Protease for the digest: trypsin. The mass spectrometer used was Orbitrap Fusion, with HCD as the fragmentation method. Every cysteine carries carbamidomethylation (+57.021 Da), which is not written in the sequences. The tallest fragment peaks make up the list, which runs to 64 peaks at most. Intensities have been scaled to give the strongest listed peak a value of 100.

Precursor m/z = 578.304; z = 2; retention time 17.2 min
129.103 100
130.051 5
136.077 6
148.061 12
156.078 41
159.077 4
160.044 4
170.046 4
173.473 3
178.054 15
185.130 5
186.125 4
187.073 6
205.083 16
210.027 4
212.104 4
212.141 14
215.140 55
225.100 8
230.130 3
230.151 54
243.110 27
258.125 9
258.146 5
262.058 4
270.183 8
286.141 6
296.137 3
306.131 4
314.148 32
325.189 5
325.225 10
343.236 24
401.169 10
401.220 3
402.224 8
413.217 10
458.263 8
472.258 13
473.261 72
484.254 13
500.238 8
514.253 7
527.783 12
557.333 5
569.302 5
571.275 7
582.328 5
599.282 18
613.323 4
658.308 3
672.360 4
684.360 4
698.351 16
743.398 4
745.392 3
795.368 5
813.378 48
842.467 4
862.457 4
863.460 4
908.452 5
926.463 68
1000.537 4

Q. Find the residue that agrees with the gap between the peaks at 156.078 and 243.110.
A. Observed 87.032, residue mass 87.032, matched to serine (S).

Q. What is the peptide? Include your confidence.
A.
- TKIDVDAVASH (99%)

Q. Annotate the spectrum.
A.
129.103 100 n/a
130.051 5 n/a
136.077 6 n/a
148.061 12 n/a
156.078 41 y1
159.077 4 int AS
160.044 4 n/a
170.046 4 n/a
173.473 3 n/a
178.054 15 n/a
185.130 5 n/a
186.125 4 n/a
187.073 6 int DA
205.083 16 n/a
210.027 4 n/a
212.104 4 n/a
212.141 14 b2-18
215.140 55 n/a
225.100 8 y2-18
230.130 3 n/a
230.151 54 b2
243.110 27 y2
258.125 9 n/a
258.146 5 int VAS
262.058 4 n/a
270.183 8 n/a
286.141 6 int VDA
296.137 3 y3-18
306.131 4 n/a
314.148 32 y3
325.189 5 n/a
325.225 10 b3-18
343.236 24 b3
401.169 10 int DVDA
401.220 3 n/a
402.224 8 n/a
413.217 10 y4
458.263 8 b4
472.258 13 n/a
473.261 72 n/a
484.254 13 y5
500.238 8 n/a
514.253 7 n/a
527.783 12 y10^2+
557.333 5 b5
569.302 5 precursor-18^2+
571.275 7 n/a
582.328 5 n/a
599.282 18 y6
613.323 4 n/a
658.308 3 n/a
672.360 4 b6
684.360 4 n/a
698.351 16 y7
743.398 4 b7
745.392 3 n/a
795.368 5 y8-18
813.378 48 y8
842.467 4 b8
862.457 4 n/a
863.460 4 n/a
908.452 5 y9-18
926.463 68 y9
1000.537 4 b10

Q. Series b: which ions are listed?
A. b2, b3, b4, b5, b6, b7, b8 and b10.